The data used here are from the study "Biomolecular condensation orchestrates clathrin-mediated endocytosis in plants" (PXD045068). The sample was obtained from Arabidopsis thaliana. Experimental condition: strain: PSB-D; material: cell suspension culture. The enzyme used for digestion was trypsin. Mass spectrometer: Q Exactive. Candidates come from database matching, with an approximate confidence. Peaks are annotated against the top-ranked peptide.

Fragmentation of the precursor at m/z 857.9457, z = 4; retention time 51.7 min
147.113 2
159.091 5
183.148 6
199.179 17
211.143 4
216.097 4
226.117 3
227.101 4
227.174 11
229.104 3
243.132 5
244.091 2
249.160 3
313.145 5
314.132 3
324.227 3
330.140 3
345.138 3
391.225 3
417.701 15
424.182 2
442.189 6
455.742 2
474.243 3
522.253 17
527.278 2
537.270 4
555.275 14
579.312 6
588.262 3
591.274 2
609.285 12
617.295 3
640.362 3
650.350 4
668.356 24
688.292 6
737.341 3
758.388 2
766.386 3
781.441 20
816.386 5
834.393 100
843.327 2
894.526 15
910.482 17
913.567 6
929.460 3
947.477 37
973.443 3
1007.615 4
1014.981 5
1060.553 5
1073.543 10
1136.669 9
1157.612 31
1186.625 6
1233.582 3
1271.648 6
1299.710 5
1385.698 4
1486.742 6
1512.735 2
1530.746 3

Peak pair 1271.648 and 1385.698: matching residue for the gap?
Observed difference: 114.050. Matching residue: asparagine (N). Residue mass: 114.043.

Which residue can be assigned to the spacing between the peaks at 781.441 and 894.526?
The interval measures 113.085 and matches leucine or isoleucine (L/I), residue mass 113.084.

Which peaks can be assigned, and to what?
147.11 is y1; 522.25 is y4; 609.29 is y5; 737.34 is y6; 834.39 is y7; 417.70 is y7 2+; 947.48 is y8; 474.24 is y8 2+; 1060.55 is y9; 1157.61 is y10; 579.31 is y10 2+; 1271.65 is y11; 1385.70 is y12; 1486.74 is y13; 227.17 is b2; 324.23 is b3; 668.36 is b6; 781.44 is b7; 894.53 is b8; 1007.62 is b9; 1299.71 is b11; 591.27 is y5-H2O; 816.39 is y7-H2O; 929.46 is y8-H2O; 650.35 is b6-H2O; 199.18 is a2; 640.36 is a6; 183.15 is int LP-CO; 211.14 is int LP; 216.10 is int SQ; 226.12 is int PQ; 227.10 is int PE; 243.13 is int LE; 244.09 is int DQ; 314.13 is int PES; 330.14 is int TNN; 345.14 is int ESQ; 442.19 is int PESQ; 555.28 is int PESQL; 688.29 is int PQSPYD; 159.09 is Imm-W

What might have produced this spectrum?
ILPESQLILEYIDQTWTNNPILPQSPYDK
Certainty: near certain

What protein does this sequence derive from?
Glutathione S-transferase U3 (GSTU3, Q9ZW28), residues 67 to 95; number of other genes with the same peptide: 1.

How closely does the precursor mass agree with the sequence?
m/z (calc) = 857.9461; error = -0.4 ppm.

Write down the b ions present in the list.
b2, b3, b6, b7, b8, b9 and b11.

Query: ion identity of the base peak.
That peak, m/z 834.393, is y7: the last 7 residues (PQSPYDK), charge 1+.